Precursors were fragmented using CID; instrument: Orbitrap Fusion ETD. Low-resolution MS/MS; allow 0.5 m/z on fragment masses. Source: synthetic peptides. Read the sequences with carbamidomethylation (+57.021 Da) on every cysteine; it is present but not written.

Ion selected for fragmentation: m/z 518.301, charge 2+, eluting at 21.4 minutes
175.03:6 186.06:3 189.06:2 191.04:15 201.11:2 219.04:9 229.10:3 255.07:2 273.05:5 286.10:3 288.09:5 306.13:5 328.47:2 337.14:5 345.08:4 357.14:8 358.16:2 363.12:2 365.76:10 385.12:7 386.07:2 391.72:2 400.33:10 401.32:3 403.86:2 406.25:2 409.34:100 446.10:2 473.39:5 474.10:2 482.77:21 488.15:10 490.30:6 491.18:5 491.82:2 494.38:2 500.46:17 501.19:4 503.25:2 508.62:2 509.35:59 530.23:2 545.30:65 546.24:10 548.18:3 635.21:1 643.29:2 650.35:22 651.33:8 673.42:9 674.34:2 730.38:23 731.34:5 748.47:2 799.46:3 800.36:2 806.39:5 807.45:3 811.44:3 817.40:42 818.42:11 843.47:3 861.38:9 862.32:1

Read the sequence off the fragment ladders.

With m/z 518.301 and charge 2+, the precursor has a neutral mass of 1034.587 Da.

For the y series, read from the C-terminus and start from water plus a proton (19.018):
y1 175.03: +156.01 = R
y 488.15: +313.12 = an unassigned stretch
y 545.30: +57.15 = G
y 673.42: +128.12 = K/Q
y 730.38: +56.96 = G
y 817.40: +87.02 = S
Spacing between the final y ion and MH+: 218.19 = maybe A + F, or A + M(+15.99), or M + S; order not shown

From the N-terminus, the b series, with one proton (1.007) as its origin:
b2 219.04: +218.03 = maybe A + F, or A + M(+15.99), or M + S; order not shown
b3 306.13: +87.09 = S
b4 363.12: +56.99 = G
b5 491.18: +128.06 = K/Q
b6 548.18: +57.00 = G
b7 635.21: +87.03 = S
b9 861.38: +226.17 = maybe E + P, or L/I + L/I; order not shown
Last b -> MH+ - H2O (whole peptide): 156.20 = R

Result: (218.03 Da)SG(K/Q)GS(226.17 Da)R, incomplete where a mass is shown.

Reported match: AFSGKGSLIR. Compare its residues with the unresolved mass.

218.03: AF, 218.106 by calculation
226.17: LI, 226.168 by calculation
The peptide's calculated mass is 1034.587 Da.

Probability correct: 99%
Peak annotations: y1 = 175.03 | a2 = 191.04 | b2 = 219.04 | b3 = 306.13 | y6^2 = 337.14 | b4-18 = 345.08 | b4 = 363.12 | y7^2 or b8-18^2 = 365.76 | y8-18^2 = 400.33 | y8^2 = 409.34 | y9^2 = 482.77 | y4 = 488.15 | b5 = 491.18 | precursor-18^2 = 509.35 | b6-18 = 530.23 | y5 = 545.30 | y5 isotope = 546.24 | b6 = 548.18 | b7 = 635.21 | y6 = 673.42 | y6 isotope = 674.34 | y7 = 730.38 | y8-18 = 799.46 | y8 = 817.40 | y8 isotope = 818.42 | b9-18 = 843.47 | b9 = 861.38 | b9 isotope = 862.32